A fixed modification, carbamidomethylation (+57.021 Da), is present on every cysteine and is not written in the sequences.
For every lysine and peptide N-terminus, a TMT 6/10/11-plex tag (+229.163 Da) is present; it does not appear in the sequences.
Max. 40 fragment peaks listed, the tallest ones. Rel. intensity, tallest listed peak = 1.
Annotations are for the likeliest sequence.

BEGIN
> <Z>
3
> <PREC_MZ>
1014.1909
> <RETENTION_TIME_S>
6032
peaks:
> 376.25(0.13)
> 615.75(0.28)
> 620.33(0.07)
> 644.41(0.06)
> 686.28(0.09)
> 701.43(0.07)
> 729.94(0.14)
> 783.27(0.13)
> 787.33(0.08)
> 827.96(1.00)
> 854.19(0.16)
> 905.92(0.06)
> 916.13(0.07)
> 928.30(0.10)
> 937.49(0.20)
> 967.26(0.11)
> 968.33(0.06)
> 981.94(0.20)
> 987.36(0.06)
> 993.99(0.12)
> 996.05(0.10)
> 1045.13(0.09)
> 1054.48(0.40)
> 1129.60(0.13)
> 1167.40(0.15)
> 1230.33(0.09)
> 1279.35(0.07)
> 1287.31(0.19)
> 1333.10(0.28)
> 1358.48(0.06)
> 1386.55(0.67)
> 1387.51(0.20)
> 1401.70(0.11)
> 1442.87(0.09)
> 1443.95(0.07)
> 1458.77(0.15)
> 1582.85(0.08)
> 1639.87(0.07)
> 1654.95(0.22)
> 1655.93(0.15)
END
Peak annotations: 376.25 y1 +K, 620.33 y3 +ED, 783.27 y4 +Y, 854.19 y5 +A, 967.26 y6 +L, 1054.48 y7 +S, 1167.40 y8 +L, 1401.70 y10 +PH, 701.43 y10²⁺, 1458.77 y11 +G, 729.94 y11²⁺, 1654.95 y13 +PV, 827.96 y13²⁺, 905.92 y15²⁺ +GV, 686.28 b4, 787.33 b5 +T, 916.13 b6 +E, 1230.33 b9 +ENA, 615.75 b9²⁺, 1287.31 b10 +G, 1386.55 b11 +V, 1582.85 b13 +PV, 1639.87 b14 +G, 937.49 b16²⁺ +PH, 993.99 b17²⁺ +L, 1129.60 b20²⁺ +SLA, 928.30 b16-H2O²⁺, 1358.48 a11, 1333.10 b23²⁺ or y23-H2O²⁺, 968.33 y6 iso1, 1387.51 b11 iso1, 1655.93 y13 iso1
Rank 1: QEQATEENAGVPVGPHLSLAYEDK
Confidence: 0.99
PTMs: only the fixed ones | Chemical formula: C127[13C]8H212N32[15N]2O45 | Monoisotopic mass: 3039.5555 Da | Error: -1.5 ppm | Backbone bonds with an ion: 15 of 23 | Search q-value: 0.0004 | From protein: Paired amphipathic helix protein Sin3a (SIN3A, Q96ST3) | Protein positions: 761-784 | Species: Homo sapiens

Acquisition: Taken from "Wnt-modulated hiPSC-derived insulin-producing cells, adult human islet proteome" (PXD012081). Source species: Homo sapiens. Experimental condition: run type: fraction series; material: hiPSC-derived pancreatic endocrine cells and adult pancreatic islets (mixed in TMT pool); extract: basic pH reversed-phase peptide fraction. Digestion: trypsin. The instrument in this experiment was Orbitrap Fusion; ions were fragmented by CID. Low-resolution MS/MS; allow 0.5 m/z on fragment masses.